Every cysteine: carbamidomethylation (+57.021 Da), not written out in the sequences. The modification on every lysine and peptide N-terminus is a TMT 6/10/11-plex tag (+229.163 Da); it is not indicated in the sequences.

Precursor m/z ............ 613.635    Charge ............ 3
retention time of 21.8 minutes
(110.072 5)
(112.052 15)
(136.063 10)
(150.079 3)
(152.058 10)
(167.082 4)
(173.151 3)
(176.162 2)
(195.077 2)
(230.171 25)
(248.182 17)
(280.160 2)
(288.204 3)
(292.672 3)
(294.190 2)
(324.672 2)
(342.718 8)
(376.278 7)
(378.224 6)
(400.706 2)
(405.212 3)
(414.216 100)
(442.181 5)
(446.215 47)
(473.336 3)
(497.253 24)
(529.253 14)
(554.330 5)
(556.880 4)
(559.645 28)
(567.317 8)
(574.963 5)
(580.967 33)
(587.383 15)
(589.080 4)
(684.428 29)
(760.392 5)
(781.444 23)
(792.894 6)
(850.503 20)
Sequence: M(ox)RDAGDPS(ph)PPNK
How sure: 0.90
Theoretical neutral mass: 1837.8799 Da | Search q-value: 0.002 | Protein match: WW domain-containing adapter protein with coiled-coil (WAC, Q9BTA9) | Position in protein: 46-57 | Precursor neutral mass: 1837.883 Da | Order not fixed by the main ion series: M1-D3, A4-D6, P7-S8, P10-N11
Explained peaks: b6++ at 446.22, y4 at 684.43, cleaved tag at 230.17, y6-H3PO4 at 850.50, b8-H3PO4++ at 529.25, y4++ at 342.72, y1 at 376.28, y3++ at 294.19, b3++ at 324.67

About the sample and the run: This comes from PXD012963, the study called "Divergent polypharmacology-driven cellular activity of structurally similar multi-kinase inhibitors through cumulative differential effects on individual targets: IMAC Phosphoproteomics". Sample: Homo sapiens. H1155 cells treated 3 h with 1 µM drug or DMSO; TMT 6-plex labelling, basic pH reversed-phase fractionation into 12 fractions, IMAC phosphopeptide enrichment; nano C18 LC, 120 min gradient, Q Exactive Plus data-dependent MS/MS. Conditions of this sample: strain: NCI-H1155; material: cells; health: lung cancer cell line; dose: 1 µM; time: 3 h; extract: IMAC phosphopeptide enrichment; tmt channels: DMSO vehicle, foretinib, cabozantinib (duplicates each). Protease used: trypsin.